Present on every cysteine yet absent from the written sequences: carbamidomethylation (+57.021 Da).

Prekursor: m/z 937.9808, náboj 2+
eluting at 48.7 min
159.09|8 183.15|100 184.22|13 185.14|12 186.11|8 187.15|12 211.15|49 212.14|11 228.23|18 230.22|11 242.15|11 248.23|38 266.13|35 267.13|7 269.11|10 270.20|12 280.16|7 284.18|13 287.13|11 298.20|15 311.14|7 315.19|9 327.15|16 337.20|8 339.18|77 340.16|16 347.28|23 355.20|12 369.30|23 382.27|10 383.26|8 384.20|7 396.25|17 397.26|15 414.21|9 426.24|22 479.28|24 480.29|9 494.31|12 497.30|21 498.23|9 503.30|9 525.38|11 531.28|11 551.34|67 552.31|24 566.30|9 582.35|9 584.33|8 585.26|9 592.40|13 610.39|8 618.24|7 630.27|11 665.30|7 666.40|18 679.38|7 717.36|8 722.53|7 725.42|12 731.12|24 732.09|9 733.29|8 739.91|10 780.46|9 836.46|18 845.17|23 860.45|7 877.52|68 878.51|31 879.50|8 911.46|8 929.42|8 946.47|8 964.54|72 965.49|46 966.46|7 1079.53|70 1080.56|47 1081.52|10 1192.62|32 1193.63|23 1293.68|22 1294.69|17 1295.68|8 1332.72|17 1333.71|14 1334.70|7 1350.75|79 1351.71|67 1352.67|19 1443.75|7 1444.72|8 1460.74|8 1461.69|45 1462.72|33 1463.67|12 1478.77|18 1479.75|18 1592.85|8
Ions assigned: a2 (159.09) | b2 (187.15) | y2-H2O (230.22) | y2 (248.23) | b3-H2O (266.13) | b3 (284.18) | y3 (347.28) | a4 (369.30) | b4 (397.26) | y4 (494.31) | a5 (497.30) | b5 (525.38) | y5 (551.34) | y5 M+1 (552.31) | b6 (582.35) | b7-H2O (665.30) | y6 or b7-NH3 (666.40) | y14(2+) (739.91) | y7 (780.46) | y16(2+) (845.17) | y8-NH3 (860.45) | y8 (877.52) | y8 M+1 (878.51) | b9 (911.46) | y9-H2O (946.47) | y9 (964.54) | y9 M+1 (965.49) | y10 (1079.53) | y10 M+1 (1080.56) | y11 (1192.62) | y11 M+1 (1193.63) | y12 (1293.68) | y12 M+1 (1294.69) | y13-H2O (1332.72) | y13 (1350.75) | y13 M+1 (1351.71) | y14-H2O (1460.74) | y14-NH3 (1461.69) | y14-NH3 M+1 (1462.72) | y14 (1478.77) | y14 M+1 (1479.75)
Rank 1: VSPIQGTIDSPNDGFVTK
Chance of being right: 99%
Error: +2.6 ppm
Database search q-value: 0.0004
Order not shown by the fragments: V1-S2, N12-D13, T17-K18

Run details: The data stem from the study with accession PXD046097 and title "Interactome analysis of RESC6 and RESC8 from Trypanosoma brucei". The sample originates from Trypanosoma brucei. Protease used: trypsin. Spectra from Orbitrap Fusion Lumos, fragmentation method HCD. Fragment tolerance: 0.5 m/z.